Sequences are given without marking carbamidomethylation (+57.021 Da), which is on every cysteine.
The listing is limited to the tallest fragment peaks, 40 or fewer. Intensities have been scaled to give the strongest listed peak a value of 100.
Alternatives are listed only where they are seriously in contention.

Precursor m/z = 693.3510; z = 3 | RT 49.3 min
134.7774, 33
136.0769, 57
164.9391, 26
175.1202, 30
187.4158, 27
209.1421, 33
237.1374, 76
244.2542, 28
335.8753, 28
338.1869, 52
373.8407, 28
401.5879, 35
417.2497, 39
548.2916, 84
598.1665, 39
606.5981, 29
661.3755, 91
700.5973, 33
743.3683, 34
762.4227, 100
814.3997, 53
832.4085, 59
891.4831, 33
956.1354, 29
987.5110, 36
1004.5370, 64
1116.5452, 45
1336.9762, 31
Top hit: VHTPYYALENQTLMLER
Confidence in the match: 0.99
Alternative assignments: none found
Modified residues: none; Elemental formula: C93H144N24O28S; Monoisotopic mass: 2077.0303 Da; Mass error: +0.4 ppm; Explained intensity: 68%; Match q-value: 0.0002; Protein match: Conserved oligomeric Golgi complex subunit 5 (LOC113493798, A0A7E5VH32); Location: 101-117; Measured neutral mass: 2077.031 Da; Residues the ladder does not order: V1-H2, P4-A7, L8-E9, N10-Q11, L15-E16
Labelled peaks: immonium Y at 136.0769, y1+ at 175.1202, a2+ at 209.1421, b2+ at 237.1374, b3+ at 338.1869, y3+ at 417.2497, y4+ at 548.2916, y5+ at 661.3755, b6-H2O+ at 743.3683, y6+ at 762.4227, b7-H2O+ at 814.3997, b7+ at 832.4085, y8-NH3+ at 987.5110, y8+ at 1004.5370, y9-NH3+ at 1116.5452

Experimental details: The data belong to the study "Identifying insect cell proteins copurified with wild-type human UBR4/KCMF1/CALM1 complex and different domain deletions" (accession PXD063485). Sample source (organism): Trichoplusia ni. Sample details: strain: High Five cells; material: purified recombinant human UBR4/KCMF1/CALM1 complex with copurified insect proteins; extract: HisTrap affinity and size-exclusion purification. The protein sample was treated with trypsin for digestion. MS instrument: Orbitrap Exploris 480 | fragmentation: HCD.